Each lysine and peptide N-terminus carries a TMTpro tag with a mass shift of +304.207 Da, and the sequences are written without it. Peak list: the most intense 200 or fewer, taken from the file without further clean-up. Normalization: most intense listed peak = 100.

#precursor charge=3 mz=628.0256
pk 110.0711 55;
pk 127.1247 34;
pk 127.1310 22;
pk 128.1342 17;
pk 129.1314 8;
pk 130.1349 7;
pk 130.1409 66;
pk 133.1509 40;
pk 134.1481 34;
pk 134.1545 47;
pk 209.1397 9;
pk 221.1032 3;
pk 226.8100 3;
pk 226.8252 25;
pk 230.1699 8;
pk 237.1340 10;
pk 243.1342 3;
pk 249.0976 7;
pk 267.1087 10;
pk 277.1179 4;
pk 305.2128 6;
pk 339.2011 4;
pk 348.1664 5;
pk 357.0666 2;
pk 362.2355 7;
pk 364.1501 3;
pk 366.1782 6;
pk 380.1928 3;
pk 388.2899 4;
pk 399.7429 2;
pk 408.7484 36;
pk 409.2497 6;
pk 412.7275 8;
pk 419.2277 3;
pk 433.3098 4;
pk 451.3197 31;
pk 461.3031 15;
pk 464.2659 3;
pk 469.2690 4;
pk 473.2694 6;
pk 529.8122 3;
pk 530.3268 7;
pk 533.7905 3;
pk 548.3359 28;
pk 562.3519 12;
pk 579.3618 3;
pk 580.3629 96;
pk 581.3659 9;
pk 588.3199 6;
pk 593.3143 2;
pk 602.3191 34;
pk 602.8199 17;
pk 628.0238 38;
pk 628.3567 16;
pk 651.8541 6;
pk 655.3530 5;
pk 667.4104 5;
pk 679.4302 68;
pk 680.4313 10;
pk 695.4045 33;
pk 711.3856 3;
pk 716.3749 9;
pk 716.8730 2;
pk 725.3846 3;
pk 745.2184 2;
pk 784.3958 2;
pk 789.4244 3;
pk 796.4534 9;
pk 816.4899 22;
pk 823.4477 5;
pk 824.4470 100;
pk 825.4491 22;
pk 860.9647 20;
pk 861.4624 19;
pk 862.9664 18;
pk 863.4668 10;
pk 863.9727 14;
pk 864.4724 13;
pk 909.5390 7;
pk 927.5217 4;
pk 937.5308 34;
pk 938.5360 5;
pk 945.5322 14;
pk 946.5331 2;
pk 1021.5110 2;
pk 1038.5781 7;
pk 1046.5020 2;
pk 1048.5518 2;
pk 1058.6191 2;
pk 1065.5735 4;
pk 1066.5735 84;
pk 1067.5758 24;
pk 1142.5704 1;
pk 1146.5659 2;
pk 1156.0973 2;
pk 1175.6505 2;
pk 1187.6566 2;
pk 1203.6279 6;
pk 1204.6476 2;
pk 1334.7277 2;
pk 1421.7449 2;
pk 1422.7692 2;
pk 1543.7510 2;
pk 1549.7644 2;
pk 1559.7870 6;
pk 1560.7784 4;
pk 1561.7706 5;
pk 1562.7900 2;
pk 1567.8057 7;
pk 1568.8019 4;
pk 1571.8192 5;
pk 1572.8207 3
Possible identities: {"GVSFEIEHVEK": "99%"}
Modified residues: only the fixed ones; Chemical formula: C73[13C]14H138N16[15N]4O25; Theoretical neutral mass: 1881.0493 Da; Precursor mass error: +3.0 ppm; Neutral mass: 1881.055 Da; Residues the ladder does not order: none
Peak identities:
  110.0711 imm H
  127.1247 tag reporter
  127.1310 tag reporter
  128.1342 tag reporter
  129.1314 tag reporter
  130.1349 tag reporter
  130.1409 tag reporter
  133.1509 tag reporter
  134.1481 tag reporter
  134.1545 tag reporter
  209.1397 HV-CO internal
  237.1340 HV internal
  243.1342 EI internal
  249.0976 EH-H2O internal
  267.1087 EH internal
  277.1179 FE internal
  305.2128 tag ion
  348.1664 EHV-H2O internal
  362.2355 b1
  364.1501 SFE internal
  366.1782 EHV internal
  380.1928 IEH internal
  399.7429 y4-H2O++
  408.7484 y4++
  409.2497 y4++ 13C
  433.3098 a2
  451.3197 y1
  461.3031 b2
  464.2659 y5-H2O++
  473.2694 y5++
  529.8122 y6++
  530.3268 b3-H2O
  548.3359 b3
  562.3519 y2-H2O
  580.3629 y2
  581.3659 y2 13C
  593.3143 b8-H2O++
  602.3191 b8++
  602.8199 b8++ 13C
  628.0238 precursor+++
  628.3567 precursor+++ 13C
  651.8541 b9++
  667.4104 a4
  679.4302 y3
  680.4313 y3 13C
  695.4045 b4
  711.3856 y9++
  716.3749 b10++
  716.8730 b10++ 13C
  796.4534 a5
  816.4899 y4
  824.4470 b5
  825.4491 b5 13C
  909.5390 a6
  927.5217 y5-H2O
  937.5308 b6
  938.5360 b6 13C
  945.5322 y5
  946.5331 y5 13C
  1038.5781 a7
  1058.6191 y6
  1066.5735 b7
  1067.5758 b7 13C
  1187.6566 y7
  1203.6279 b8
  1334.7277 y8

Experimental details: Enzymatic digestion was performed using trypsin. Instrument of acquisition: Orbitrap Fusion Lumos.